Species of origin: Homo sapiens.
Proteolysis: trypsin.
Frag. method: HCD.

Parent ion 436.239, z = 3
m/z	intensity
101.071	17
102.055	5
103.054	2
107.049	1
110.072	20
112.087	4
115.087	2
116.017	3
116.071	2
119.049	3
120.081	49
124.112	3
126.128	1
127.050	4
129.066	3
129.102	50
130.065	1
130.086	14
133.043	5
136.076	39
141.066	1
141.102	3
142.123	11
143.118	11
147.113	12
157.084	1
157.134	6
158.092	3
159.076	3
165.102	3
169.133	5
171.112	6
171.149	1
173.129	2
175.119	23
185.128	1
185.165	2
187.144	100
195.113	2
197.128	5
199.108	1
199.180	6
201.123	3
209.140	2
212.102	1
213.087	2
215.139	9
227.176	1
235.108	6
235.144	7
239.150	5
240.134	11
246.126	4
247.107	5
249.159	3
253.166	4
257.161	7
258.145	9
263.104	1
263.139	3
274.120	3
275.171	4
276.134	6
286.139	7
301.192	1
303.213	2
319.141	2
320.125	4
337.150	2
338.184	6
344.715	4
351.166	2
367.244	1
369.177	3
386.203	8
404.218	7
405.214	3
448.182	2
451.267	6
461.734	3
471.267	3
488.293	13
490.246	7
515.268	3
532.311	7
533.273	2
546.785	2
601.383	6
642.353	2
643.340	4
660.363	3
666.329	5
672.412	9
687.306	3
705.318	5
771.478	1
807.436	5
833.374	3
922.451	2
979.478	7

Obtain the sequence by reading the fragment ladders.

For the precursor at m/z 436.239 in charge state 3+, the neutral mass is 1305.695 Da.

Beginning at water plus a proton (19.018), read the y ions from the C-terminus:
y1 147.113: +128.095 = K
y2 275.171: +128.058 = Q
y3 404.218: +129.047 = E
y4 532.311: +128.093 = K
y5 660.363: +128.052 = Q
y6 807.436: +147.073 = F
y7 922.451: +115.015 = D
y8 979.478: +57.027 = G
From the end of the y ladder to the whole peptide (MH+): 327.22 = an unread stretch

Reading, N- to C-terminus: <327.22>GDFQKEQK (unresolved stretches are given as masses).

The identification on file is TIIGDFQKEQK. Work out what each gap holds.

327.22 Da is TII, whose residues add up to 327.216.
Total: 1305.693 Da calculated, 1305.695 Da from the precursor.

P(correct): 0.99
Peak annotations:
101.071,Q immonium
102.055,E immonium
120.081,F immonium
129.102,y1-H2O
130.086,y1-NH3
147.113,y1
187.144,a2
197.128,b2-H2O
215.139,b2
257.161,y2-H2O
258.145,y2-NH3
275.171,y2
286.139,int. IGD
320.125,int. GDF
386.203,y3-H2O
404.218,y3
448.182,int. GDFQ
461.734,y7++
490.246,y8++
532.311,y4
533.273,int. FQKE
546.785,y9++
642.353,y5-H2O
643.340,y5-NH3
660.363,y5
807.436,y6
922.451,y7
979.478,y8